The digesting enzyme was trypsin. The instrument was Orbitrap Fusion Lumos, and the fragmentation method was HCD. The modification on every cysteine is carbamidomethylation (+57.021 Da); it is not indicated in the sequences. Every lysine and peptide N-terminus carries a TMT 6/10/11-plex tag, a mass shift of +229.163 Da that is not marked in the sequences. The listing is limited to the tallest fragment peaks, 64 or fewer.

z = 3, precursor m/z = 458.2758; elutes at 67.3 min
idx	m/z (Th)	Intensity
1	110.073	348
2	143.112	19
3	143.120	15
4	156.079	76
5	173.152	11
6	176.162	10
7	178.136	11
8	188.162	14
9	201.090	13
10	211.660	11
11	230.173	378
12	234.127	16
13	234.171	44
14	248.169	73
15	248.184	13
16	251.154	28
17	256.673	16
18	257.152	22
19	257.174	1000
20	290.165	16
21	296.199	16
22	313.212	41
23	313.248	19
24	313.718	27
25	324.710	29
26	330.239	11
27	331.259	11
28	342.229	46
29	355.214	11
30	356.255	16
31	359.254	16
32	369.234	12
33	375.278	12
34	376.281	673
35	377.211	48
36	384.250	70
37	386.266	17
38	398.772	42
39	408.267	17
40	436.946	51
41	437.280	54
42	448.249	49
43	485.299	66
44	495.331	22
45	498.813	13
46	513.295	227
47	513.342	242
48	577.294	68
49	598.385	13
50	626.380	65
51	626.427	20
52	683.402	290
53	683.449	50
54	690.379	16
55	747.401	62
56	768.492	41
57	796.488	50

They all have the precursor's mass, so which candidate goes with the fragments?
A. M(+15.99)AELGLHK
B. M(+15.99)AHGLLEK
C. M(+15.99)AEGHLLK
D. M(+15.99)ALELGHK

The answer is A. Matched b and y ions stand at 14 for A, 4 for B, 6 for C and 9 for D.

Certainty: 99%
Peak identities: 376.281 -> y1, 513.342 -> y2, 257.174 -> y2^2, 626.427 -> y3, 313.718 -> y3^2, 683.449 -> y4, 342.229 -> y4^2, 398.772 -> y5^2, 498.813 -> y7^2, 377.211 -> b1, 448.249 -> b2, 577.294 -> b3, 690.379 -> b4, 747.401 -> b5, 359.254 -> y1-NH3, 495.331 -> y2-H2O, 384.250 -> b2-CH4SO, 513.295 -> b3-CH4SO, 626.380 -> b4-CH4SO, 683.402 -> b5-CH4SO, 796.488 -> b6-CH4SO, 436.946 -> p-CH4SO^3, 201.090 -> int. AE, 251.154 -> int. LH, 110.073 -> imm H, 230.173 -> tag ion, 437.280 -> p-CH4SO^3 isotope